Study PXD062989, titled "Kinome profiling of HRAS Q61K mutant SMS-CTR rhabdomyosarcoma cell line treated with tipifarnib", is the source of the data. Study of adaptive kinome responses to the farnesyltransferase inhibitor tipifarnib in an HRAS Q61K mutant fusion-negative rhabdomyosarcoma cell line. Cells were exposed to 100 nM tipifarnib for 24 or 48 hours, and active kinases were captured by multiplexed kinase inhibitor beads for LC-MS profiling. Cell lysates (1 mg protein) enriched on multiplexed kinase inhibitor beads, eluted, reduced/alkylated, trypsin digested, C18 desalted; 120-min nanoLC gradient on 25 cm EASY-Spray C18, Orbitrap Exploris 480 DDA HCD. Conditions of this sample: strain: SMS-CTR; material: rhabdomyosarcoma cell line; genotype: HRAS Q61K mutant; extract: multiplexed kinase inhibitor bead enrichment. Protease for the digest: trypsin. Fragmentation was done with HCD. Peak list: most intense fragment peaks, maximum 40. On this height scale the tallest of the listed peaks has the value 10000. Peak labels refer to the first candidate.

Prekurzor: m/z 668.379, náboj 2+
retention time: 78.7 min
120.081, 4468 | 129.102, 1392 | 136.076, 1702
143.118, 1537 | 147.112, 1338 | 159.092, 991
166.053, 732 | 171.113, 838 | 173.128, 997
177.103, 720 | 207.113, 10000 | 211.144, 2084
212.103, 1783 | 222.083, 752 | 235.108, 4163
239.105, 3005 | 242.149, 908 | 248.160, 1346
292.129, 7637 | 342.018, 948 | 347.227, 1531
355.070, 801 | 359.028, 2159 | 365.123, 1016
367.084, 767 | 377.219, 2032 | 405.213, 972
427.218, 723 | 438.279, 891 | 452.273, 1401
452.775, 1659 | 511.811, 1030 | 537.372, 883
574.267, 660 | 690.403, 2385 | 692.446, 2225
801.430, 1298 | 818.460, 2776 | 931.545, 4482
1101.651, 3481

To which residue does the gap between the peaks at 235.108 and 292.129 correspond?
The match is glycine (G): gap 57.021, residue mass 57.021.

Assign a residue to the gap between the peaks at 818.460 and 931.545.
The match is leucine or isoleucine (L/I): gap 113.085, residue mass 113.084.

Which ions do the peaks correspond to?
y1 = 147.112 | y2 = 248.160 | y3 = 347.227 | y6 = 690.403 | y7 = 818.460 | y8 = 931.545 | y10 = 1101.651 | b2 = 235.108 | b3 = 292.129 | b4 = 405.213 | y1-H2O = 129.102 | y7-NH3 = 801.430 | a2 = 207.113 | a4 = 377.219 | internal GI-CO = 143.118 | internal GI = 171.113 | internal LQ = 242.149 | imm. F = 120.081

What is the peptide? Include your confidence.
SFGILQTELVTK (confidence 99%)

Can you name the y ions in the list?
y1, y2, y3, y6, y7, y8 and y10.

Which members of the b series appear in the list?
b2, b3 and b4.

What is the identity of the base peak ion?
Ion a2 is the peak at m/z 207.113: the first 2 residues (SF), charge 1+, minus CO.